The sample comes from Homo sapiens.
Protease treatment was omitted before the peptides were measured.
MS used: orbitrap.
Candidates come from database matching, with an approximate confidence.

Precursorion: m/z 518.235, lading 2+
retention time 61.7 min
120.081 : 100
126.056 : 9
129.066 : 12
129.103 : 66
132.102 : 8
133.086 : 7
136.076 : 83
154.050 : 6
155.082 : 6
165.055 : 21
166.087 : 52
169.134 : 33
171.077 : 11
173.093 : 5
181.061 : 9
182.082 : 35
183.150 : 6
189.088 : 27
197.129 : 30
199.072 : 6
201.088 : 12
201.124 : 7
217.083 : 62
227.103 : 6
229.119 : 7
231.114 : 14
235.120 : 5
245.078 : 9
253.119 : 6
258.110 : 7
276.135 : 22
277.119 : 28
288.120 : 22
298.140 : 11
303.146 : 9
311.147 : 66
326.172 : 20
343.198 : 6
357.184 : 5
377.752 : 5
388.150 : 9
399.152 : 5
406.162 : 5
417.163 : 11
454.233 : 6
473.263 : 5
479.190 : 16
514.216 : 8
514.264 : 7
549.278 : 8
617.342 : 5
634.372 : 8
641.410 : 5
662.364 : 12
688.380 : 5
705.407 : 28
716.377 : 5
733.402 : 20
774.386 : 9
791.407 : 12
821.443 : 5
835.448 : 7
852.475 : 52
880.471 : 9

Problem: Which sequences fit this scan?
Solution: SEAEPVEQF 0.99

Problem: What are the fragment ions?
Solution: y1 at 166.087; b2 at 217.083; b3 at 288.120; b4 at 417.163; b5 at 514.216; y2-H2O at 276.135; y2-NH3 at 277.119; y3-NH3 at 406.162; b2-H2O at 199.072; b4-H2O at 399.152; a2 at 189.088; internal AEP at 298.140; internal EPV at 326.172; internal PVEQ at 454.233; F immonium at 120.081

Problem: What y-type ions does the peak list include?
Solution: y1.

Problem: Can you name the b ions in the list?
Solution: b2, b3, b4 and b5.

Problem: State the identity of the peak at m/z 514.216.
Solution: Identity of m/z 514.216: b5 - the first 5 residues (SEAEP), charge 1+.